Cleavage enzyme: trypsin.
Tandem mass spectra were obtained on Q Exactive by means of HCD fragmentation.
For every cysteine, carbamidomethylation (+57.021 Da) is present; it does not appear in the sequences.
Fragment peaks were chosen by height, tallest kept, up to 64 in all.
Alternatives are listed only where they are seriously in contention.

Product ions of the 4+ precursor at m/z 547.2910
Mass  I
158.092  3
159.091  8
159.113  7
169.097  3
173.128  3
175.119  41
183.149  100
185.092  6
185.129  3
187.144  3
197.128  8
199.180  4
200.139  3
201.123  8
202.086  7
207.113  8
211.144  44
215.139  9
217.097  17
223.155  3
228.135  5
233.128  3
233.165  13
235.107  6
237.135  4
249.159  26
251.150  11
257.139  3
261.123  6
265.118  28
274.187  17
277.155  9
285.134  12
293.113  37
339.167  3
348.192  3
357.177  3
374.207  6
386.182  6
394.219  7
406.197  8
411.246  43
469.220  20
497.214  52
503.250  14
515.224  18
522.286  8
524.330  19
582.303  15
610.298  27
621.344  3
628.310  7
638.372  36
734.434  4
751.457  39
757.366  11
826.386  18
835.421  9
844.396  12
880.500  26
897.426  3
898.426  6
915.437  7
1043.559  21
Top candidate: ETFHIFSAPLYEINLHVR
Est. probability: 0.99
Modified residues: none | Formula: C103H152N26O27 | Monoisotopic mass: 2185.1320 Da | Explained intensity: 83% | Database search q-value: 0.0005
Labelled peaks: 183.15 -> int(PL-28); 497.21 -> b4-18; 211.14 -> int(PL); 411.25 -> y3; 175.12 -> y1; 751.46 -> y6; 293.11 -> int(YE); 638.37 -> y5; 265.12 -> int(YE-28); 610.30 -> b5-18; 249.16 -> int(LY-28); 880.50 -> y7; 1043.56 -> y8; 524.33 -> y4; 515.22 -> b4; 274.19 -> y2; 217.10 -> int(FS-18); 503.25 -> int(PLYE); 844.40 -> b7-18; 285.13 -> int(FH); 251.15 -> int(HI); 757.37 -> b6-18; 277.16 -> int(LY); 522.29 -> y8^2; 406.20 -> int(LYE); 207.11 -> int(FS-28); 394.22 -> y3-17; 915.44 -> b8-18; 628.31 -> b5; 235.11 -> int(FS); 374.21 -> int(PLY); 386.18 -> int(TFH); 228.14 -> int(IN); 734.43 -> y6-17; 237.14 -> int(HV); 257.14 -> int(FH-28); 357.18 -> int(EIN); 621.34 -> y5-17; 339.17 -> int(EIN-18); 200.14 -> int(IN-28); 169.10 -> int(AP); 348.19 -> int(IFS); 223.16 -> int(HI-28); 158.09 -> y1-17